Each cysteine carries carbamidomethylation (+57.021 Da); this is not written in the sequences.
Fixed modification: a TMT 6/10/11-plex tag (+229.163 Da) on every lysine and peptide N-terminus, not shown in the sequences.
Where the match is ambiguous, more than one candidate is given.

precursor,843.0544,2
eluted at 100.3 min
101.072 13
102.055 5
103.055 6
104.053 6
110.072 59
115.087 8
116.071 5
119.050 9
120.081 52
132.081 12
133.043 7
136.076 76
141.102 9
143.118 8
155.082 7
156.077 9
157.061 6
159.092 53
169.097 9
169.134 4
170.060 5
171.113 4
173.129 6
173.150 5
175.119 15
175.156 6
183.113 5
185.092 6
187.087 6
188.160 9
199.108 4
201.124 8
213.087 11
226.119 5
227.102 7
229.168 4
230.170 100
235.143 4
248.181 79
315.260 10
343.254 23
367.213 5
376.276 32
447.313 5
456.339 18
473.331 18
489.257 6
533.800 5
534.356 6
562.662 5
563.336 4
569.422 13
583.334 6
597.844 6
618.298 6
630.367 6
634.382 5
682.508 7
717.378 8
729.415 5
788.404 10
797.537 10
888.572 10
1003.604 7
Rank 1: LILLN(+0.98)AVALSAK - almost certain
Mods: deamidation on N5; Precursor error: +2.3 ppm; Cleavages seen: 7 of 11; Measured neutral mass: 1684.094 Da; Stretches of unproven order: A6-S10
Marked peaks:
376.276,y1
447.313,y2
888.572,y7
1003.604,y8
343.254,b1
456.339,b2
569.422,b3
682.508,b4
797.537,b5
315.260,a1
230.170,tag ion

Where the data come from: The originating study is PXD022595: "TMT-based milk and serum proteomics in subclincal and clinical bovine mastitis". Biological source: Bos taurus. Experimental condition: material: serum. Digest: trypsin. MS/MS acquired on Q Exactive.